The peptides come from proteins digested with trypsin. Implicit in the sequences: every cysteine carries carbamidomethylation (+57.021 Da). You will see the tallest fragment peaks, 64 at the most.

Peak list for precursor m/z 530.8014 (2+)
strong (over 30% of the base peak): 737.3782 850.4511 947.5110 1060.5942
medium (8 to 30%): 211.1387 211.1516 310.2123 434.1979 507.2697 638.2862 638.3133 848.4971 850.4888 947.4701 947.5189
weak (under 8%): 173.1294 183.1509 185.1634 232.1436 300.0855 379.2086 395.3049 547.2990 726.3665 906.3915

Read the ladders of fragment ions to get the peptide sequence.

The neutral mass is 1059.588 Da for the 2+ precursor at m/z 530.8014.

With water plus a proton (19.018) as the starting point, the y ladder from the C-terminus reads:
y2 232.1436: +213.1258 = perhaps G + R, or N + V (order unknown)
y3 379.2086: +147.0650 = F
y4 507.2697: +128.0611 = Q
y5 638.3133: +131.0436 = M
y6 737.3782: +99.0649 = V
y7 850.4511: +113.0729 = L/I
y8 947.5110: +97.0599 = P
Whole peptide (MH+) minus the last y ion: 113.08 = L/I

That gives LPLVMQF{213.1258}; these steps do not settle the rest. I and L are not distinguished.

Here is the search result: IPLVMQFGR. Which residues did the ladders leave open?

GR accounts for the 213.1258 gap (calc. 213.123).
Whole peptide: calculated 1059.590 Da, measured 1059.588.

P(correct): 99%
Peak assignments: 183.1509 is a2; 232.1436 is y2; 310.2123 is internal-PLV; 379.2086 is y3; 507.2697 is y4; 638.3133 is y5; 737.3782 is y6; 850.4511 is y7; 947.5110 is y8; 1060.5942 is prec